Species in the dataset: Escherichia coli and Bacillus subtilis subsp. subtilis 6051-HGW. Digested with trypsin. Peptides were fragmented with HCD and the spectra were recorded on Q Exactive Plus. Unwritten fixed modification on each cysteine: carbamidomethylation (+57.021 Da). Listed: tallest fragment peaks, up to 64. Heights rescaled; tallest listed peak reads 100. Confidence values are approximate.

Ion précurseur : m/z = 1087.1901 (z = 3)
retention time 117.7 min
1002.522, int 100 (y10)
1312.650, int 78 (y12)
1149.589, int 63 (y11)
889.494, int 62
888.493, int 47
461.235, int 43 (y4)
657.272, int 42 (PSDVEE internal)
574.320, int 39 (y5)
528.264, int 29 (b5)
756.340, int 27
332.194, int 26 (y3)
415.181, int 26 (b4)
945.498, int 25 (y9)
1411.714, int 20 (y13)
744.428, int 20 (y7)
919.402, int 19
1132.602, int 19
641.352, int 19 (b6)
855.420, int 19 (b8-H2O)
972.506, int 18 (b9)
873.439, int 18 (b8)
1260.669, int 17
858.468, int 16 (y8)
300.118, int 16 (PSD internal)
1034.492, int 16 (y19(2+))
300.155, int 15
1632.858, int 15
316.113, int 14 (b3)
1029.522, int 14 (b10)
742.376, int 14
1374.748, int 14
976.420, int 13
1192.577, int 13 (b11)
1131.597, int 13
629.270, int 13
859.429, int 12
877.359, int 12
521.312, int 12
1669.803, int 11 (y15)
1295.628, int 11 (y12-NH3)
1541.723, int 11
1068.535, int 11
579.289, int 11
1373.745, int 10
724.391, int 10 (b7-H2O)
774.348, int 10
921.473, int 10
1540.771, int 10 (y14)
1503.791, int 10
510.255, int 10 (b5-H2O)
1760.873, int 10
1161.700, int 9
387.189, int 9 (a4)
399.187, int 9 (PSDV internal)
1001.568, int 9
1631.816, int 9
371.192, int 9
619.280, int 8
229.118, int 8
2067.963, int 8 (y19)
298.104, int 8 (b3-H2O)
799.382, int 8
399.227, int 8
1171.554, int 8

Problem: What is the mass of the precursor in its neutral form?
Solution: Evaluating 3 × (m/z − 1.00728) gives 3258.548 Da.

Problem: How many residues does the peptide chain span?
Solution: A total of 30 residues.

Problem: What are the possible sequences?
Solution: EADVIITMVGYPSDVEEVYFGSNGIIENAK
Confidence: near certain, 99%
Lower-ranked matches: none in contention
Probably co-isolated: IDALQEELEEIPVIQEFR (2+), giving b2 (229.118), b3 (300.155), y4 (579.289), b7 (799.382), y7 (888.493)